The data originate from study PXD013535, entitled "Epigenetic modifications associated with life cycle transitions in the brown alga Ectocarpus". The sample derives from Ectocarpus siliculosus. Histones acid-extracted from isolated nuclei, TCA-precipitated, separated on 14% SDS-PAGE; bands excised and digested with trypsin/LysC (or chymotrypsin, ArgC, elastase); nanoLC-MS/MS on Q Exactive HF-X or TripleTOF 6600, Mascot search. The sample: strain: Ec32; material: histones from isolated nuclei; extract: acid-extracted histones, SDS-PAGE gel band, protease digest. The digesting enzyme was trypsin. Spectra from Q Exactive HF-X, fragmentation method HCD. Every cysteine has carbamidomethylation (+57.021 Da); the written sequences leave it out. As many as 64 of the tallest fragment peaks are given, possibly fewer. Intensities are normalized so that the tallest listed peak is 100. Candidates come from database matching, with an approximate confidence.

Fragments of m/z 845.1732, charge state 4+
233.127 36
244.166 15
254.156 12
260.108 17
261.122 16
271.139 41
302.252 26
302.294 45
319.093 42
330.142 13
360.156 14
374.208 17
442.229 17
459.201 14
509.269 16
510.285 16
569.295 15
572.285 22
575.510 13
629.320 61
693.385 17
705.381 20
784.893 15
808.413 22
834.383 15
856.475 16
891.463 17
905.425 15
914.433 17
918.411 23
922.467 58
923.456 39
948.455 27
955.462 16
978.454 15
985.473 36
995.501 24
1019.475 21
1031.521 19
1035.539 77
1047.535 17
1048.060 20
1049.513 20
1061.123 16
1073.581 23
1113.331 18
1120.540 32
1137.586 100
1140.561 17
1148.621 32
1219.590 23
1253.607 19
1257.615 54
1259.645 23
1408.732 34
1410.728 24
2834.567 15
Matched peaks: 509.269 -> y5, 693.385 -> y7 +LA, 808.413 -> y8 +D, 922.467 -> y9 +N, 1035.539 -> y10 +I, 1148.621 -> y11 +I, 1408.732 -> y13 +PY, 271.139 -> b3 +AAQ, 459.201 -> b5 +MG, 572.285 -> b6 +I, 985.473 -> b18^2+, 905.425 -> y9-NH3, 1219.590 -> b22-H2O^2+, 330.142 -> SNQ internal, 374.208 -> PYI internal
Assignment: AAQMGILAMM(ox)VHEQLSNQPYIINDLAGAAYK 0.45; AAQMGILAM(ox)MVHEQLSNQPYIINDLAGAAYK 0.45
These differ only in where the modification sits.
Protein: Light harvesting complex protein (LHCP6, D7FNP8); Residues: 147-177; Species: Ectocarpus siliculosus; Measured neutral mass: 3376.664 Da